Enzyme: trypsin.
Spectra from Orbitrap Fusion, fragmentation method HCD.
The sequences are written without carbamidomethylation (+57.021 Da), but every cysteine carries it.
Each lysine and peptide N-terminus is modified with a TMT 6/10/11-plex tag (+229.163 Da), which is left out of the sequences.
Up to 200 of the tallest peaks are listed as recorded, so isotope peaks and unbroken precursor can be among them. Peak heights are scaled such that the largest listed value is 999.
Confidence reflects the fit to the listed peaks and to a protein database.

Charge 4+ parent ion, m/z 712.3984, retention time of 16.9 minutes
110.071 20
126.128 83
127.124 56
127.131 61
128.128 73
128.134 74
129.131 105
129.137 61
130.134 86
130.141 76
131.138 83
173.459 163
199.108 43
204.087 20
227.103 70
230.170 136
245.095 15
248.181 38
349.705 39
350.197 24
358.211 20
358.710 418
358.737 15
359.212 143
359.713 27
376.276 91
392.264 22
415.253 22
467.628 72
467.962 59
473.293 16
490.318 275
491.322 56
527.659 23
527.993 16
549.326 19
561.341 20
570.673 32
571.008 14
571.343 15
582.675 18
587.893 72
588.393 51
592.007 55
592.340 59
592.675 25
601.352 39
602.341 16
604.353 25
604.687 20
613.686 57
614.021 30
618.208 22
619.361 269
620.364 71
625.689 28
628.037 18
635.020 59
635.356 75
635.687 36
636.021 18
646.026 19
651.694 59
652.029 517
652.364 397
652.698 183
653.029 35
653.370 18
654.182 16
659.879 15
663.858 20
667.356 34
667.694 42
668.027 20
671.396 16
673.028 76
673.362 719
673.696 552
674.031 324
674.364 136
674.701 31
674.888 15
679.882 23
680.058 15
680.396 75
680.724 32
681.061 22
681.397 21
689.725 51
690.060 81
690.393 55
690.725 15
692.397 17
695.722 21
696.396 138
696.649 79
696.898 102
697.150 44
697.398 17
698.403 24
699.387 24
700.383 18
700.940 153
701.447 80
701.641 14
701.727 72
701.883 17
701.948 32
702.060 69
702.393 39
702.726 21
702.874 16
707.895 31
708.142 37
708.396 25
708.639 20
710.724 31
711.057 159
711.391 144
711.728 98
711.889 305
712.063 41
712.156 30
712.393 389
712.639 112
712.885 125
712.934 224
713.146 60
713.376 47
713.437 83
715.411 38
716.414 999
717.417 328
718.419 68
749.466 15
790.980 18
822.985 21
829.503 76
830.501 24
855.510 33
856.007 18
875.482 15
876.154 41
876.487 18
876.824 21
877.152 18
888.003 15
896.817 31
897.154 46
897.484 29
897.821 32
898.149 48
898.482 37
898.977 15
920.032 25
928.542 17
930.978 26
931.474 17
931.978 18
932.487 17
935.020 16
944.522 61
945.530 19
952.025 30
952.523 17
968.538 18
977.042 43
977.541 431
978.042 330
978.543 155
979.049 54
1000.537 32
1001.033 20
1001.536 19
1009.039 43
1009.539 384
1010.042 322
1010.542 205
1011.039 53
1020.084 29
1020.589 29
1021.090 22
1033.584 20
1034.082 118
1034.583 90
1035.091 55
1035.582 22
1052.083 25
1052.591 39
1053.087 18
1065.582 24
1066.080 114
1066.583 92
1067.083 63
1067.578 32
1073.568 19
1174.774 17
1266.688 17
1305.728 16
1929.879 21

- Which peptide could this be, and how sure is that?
  KETKPEPM(ox)EEDLPENK [0.99]

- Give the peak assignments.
  126.128 = tag reporter; 127.124 = tag reporter; 127.131 = tag reporter; 128.128 = tag reporter; 128.134 = tag reporter; 129.131 = tag reporter; 129.137 = tag reporter; 130.134 = tag reporter; 130.141 = tag reporter; 131.138 = tag reporter; 199.108 = int(PE-28); 227.103 = int(PE); 230.170 = whole tag; 245.095 = int(PM(ox)); 349.705 = y4-18^2+; 350.197 = y4-17^2+; 358.710 = y4^2+; 358.737 = b2^2+; 359.212 = y4^2+ M+1; 359.713 = y4^2+ M+2; 376.276 = y1; 392.264 = b4^3+; 415.253 = y5^2+; 467.628 = b6^3+; 467.962 = b6^3+ M+1; 473.293 = y2-17; 490.318 = y2; 491.322 = y2 M+1; 587.893 = b4^2+; 588.393 = b4^2+ M+1; 592.007 = b9^3+; 592.340 = b9^3+ M+1; 592.675 = b9^3+ M+2; 601.352 = y3-18; 618.208 = int(PM(ox)EED); 619.361 = y3; 620.364 = y3 M+1; 635.020 = b10^3+; 635.356 = b10^3+ M+1; 635.687 = b10^3+ M+2; 636.021 = b10^3+ M+3; 673.362 = b11^3+; 673.696 = b11^3+ M+1; 674.031 = b11^3+ M+2; 674.364 = b11^3+ M+3; 696.396 = prec-64^4+; 696.649 = prec-64^4+ M+1; 696.898 = prec-64^4+ M+2; 697.150 = prec-64^4+ M+3; 698.403 = y4-18; 699.387 = y4-17; 700.940 = b6^2+; 701.447 = b6^2+ M+1; 707.895 = prec-18^4+; 708.142 = prec-17^4+; 708.396 = prec-17^4+ M+1; 712.393 = prec^4+; 712.639 = prec^4+ M+1; 712.885 = prec^4+ M+2; 716.414 = y4; 717.417 = y4 M+1; 718.419 = y4 M+2; 749.466 = b7^2+; 822.985 = b8^2+; 829.503 = y5; 830.501 = y5 M+1; 944.522 = y6; 945.530 = y6 M+1; 952.025 = b10^2+; 952.523 = b10^2+ M+1; 1000.537 = b11-18^2+; 1001.033 = b11-18^2+ M+1; 1001.536 = b11-18^2+ M+2; 1009.539 = b11^2+; 1010.042 = b11^2+ M+1; 1010.542 = b11^2+ M+2; 1011.039 = b11^2+ M+3; 1066.080 = b12^2+; 1066.583 = b12^2+ M+1; 1067.083 = b12^2+ M+2; 1067.578 = b12^2+ M+3; 1073.568 = y7; 1174.774 = b4

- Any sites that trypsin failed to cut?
  1 altogether: after K1.

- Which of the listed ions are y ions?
  y1, y2, y3, y4, y5, y6 and y7.

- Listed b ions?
  b2, b4, b6, b7, b8, b9, b10, b11 and b12.

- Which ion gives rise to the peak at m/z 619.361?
  The ion y3 gives the peak at m/z 619.361; it corresponds to the last 3 residues (ENK), charge 1+.